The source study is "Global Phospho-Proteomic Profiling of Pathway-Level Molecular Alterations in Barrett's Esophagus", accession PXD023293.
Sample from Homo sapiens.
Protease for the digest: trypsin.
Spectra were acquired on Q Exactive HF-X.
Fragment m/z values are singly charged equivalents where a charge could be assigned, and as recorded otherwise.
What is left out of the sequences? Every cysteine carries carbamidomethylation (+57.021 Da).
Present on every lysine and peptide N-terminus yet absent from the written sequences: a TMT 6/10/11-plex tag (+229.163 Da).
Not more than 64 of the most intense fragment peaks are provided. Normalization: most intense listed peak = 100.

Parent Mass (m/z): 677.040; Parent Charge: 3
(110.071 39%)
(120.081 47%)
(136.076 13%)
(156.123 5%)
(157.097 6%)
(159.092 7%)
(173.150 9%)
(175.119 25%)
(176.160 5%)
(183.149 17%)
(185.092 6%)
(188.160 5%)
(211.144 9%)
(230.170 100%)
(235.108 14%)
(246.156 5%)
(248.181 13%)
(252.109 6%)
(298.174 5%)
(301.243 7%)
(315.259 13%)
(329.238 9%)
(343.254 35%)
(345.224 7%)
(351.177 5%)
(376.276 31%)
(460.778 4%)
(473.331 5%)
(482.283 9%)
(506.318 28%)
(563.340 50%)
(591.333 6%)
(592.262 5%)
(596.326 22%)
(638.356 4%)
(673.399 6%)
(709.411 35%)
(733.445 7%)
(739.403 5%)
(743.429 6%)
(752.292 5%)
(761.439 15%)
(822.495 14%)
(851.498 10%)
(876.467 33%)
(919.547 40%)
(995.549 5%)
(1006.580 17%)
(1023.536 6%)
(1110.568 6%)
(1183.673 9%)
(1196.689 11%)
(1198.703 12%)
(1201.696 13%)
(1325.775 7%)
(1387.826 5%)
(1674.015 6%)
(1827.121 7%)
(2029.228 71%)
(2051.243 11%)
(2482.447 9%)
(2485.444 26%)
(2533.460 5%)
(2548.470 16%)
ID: LYGPTN(deam)FSPIINHVAR (prob. 99%)
Mods: deamidation on N6
Theoretical neutral mass: 2028.0996 Da
Backbone bonds with an ion: 14 of 15
Species: Homo sapiens
Observed mass: 2028.098 Da
Order not fixed by the main ion series: P4-T5
Matched peaks:
110.071 imm(H)
120.081 imm(F)
136.076 imm(Y)
157.097 internal SP-CO
175.119 y1
183.149 internal PI-CO
185.092 internal SP
211.144 internal PI
230.170 whole tag
235.108 internal FS
246.156 y2
252.109 internal NH
298.174 internal SPI
315.259 a1
343.254 b1
345.224 y3
351.177 internal NHV
482.283 y4
506.318 b2
563.340 b3
596.326 y5
709.411 y6
733.445 a5
743.429 b5-H2O
761.439 b5
822.495 y7
876.467 b6
919.547 y8
1006.580 y9
1023.536 b7
1110.568 b8